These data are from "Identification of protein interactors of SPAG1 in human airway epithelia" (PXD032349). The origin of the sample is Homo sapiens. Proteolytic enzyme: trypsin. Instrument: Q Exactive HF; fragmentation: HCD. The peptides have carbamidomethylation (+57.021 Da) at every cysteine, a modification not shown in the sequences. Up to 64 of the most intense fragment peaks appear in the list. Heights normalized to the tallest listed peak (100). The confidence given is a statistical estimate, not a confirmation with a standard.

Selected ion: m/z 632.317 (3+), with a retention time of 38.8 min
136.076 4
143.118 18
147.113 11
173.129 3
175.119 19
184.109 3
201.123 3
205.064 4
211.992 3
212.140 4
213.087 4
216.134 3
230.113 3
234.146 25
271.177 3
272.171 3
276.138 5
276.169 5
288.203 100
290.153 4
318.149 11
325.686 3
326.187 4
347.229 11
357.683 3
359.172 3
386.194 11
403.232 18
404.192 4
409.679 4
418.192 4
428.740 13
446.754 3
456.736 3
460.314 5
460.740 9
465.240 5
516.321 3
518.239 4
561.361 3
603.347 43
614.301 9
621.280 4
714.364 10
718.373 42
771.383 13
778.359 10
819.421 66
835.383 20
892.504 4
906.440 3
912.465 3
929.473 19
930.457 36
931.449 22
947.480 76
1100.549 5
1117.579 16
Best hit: M(ox)KQNLM(ox)GIQTDSIDLR
Est. probability: 0.99
Modified residues: oxidation on M1 and oxidation on M6; Bonds covered: 13 of 15; Protein match: PIH1 domain-containing protein 2 (PIH1D2, Q8WWB5); Position in protein: 162-177
Peak labels:
- 173.129: SI-CO internal
- 175.119: y1
- 201.123: SI internal
- 205.064: M(ox)G internal
- 212.140: b2-CH4SO
- 230.113: QT internal
- 271.177: y2-NH3
- 276.138: b2
- 288.203: y2
- 318.149: LM(ox)G internal
- 403.232: y3
- 404.192: b3
- 409.679: b7-NH3^2
- 418.192: b7^2
- 465.240: y8-H2O^2
- 516.321: y4
- 518.239: b4
- 603.347: y5
- 614.301: b5-NH3
- 714.364: b6-CH4SO
- 718.373: y6
- 771.383: b7-CH4SO
- 778.359: b6
- 819.421: y7
- 835.383: b7
- 929.473: y8-H2O
- 930.457: b8-H2O
- 931.449: b8-NH3
- 947.480: y8
- 1100.549: y10-NH3
- 1117.579: y10